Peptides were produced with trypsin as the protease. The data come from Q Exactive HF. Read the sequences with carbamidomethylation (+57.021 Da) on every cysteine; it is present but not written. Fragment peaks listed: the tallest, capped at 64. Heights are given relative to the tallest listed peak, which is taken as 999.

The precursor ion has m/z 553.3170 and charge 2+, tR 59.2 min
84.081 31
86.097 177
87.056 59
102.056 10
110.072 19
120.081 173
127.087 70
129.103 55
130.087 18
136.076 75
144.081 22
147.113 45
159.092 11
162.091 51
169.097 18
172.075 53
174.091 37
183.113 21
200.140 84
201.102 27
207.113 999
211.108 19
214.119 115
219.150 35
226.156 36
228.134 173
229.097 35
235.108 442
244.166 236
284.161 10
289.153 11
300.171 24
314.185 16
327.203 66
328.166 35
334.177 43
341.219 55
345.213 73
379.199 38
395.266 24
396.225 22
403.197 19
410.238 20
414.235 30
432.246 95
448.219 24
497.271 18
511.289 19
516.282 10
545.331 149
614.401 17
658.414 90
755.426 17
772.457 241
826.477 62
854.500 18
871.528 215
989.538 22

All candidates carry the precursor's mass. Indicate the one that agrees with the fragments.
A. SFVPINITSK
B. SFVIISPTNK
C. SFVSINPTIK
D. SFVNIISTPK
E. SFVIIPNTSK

D; SFVNIISTPK. Ion types: b and y; matched: 5 for A, 5 for B, 5 for C, 11 for D and 5 for E.

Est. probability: 0.99
Peak labels: a2 at 207.11, b2 at 235.11, y7 at 772.46, y2 at 244.17, y8 at 871.53, L/I immonium at 86.10, F immonium at 120.08, int. NI at 228.13, y5 at 545.33, int. VN at 214.12, y4 at 432.25, y6 at 658.41, int. NI-CO at 200.14, y3 at 345.21, y3-H2O at 327.20, N immonium at 87.06, int. NII at 341.22, y1-H2O at 129.10, y1 at 147.11, b3 at 334.18, y2-H2O at 226.16, K-NH3 immonium at 84.08, y4-H2O at 414.24, b4 at 448.22, y8-NH3 at 854.50, y1-NH3 at 130.09, y7-NH3 at 755.43